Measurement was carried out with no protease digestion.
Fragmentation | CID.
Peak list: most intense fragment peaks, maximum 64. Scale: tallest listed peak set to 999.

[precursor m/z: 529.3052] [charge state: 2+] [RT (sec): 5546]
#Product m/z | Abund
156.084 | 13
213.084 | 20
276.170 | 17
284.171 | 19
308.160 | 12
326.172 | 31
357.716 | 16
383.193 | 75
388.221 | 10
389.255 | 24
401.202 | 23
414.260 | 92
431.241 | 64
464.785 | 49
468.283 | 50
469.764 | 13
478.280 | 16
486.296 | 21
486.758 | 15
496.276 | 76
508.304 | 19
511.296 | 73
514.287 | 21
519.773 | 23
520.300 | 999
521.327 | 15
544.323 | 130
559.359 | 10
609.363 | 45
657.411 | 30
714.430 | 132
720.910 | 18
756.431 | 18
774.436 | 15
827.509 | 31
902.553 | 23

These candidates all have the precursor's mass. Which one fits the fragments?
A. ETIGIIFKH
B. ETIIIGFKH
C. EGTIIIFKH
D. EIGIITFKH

Option A, ETIGIIFKH. A count of matched b and y ions gives 12 for A, 8 for B, 8 for C and 4 for D.

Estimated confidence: 99%
Labelled peaks: 213.084 [b2-18], 276.170 [int. FK], 284.171 [y2], 326.172 [b3-18], 357.716 [y6^2], 383.193 [b4-18], 389.255 [int. IFK], 401.202 [b4], 414.260 [y7^2], 431.241 [y3], 464.785 [y8^2], 496.276 [b5-18], 514.287 [b5], 520.300 [precursor-18^2], 544.323 [y4], 609.363 [b6-18], 657.411 [y5], 714.430 [y6], 756.431 [b7-18], 774.436 [b7], 827.509 [y7]